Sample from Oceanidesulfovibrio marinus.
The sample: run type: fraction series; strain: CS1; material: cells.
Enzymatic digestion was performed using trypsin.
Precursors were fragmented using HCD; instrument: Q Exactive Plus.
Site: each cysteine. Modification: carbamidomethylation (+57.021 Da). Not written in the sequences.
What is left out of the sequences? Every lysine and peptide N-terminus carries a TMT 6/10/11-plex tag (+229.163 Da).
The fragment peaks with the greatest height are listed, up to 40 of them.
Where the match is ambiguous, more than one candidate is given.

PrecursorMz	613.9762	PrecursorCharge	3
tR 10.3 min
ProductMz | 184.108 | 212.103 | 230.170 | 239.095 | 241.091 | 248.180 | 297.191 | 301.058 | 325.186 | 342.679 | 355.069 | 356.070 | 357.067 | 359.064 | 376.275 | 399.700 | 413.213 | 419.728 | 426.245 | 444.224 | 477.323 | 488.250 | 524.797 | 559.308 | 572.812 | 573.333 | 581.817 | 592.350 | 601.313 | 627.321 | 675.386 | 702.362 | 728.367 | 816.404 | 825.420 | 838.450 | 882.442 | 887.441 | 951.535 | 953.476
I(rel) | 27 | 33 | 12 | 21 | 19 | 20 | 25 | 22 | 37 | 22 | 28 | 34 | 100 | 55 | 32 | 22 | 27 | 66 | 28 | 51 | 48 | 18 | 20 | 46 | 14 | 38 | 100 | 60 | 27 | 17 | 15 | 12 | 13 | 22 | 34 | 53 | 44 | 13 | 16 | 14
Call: QN(deam)GATNAAGPTSNPGPR
Probability: 0.90
Modifications: deamidation on N2
Elemental formula: C72[13C]4H123N24[15N]O28
Calculated monoisotopic mass: 1838.9074 Da
Precursor error: -0.3 ppm
Share of listed intensity explained: 20%
Bonds covered: 9 of 16
Precursor neutral mass: 1838.907 Da
Residues whose order the peaks leave open: Q1-A4, S12-N13, P14-R17
Peak labels: 230.170 intact tag; 413.213 y8 2+; 426.245 y4; 601.313 b4; 627.321 y6; 702.362 b5; 728.367 y7; 816.404 b6; 825.420 y8; 882.442 y9; 887.441 b7; 953.476 y10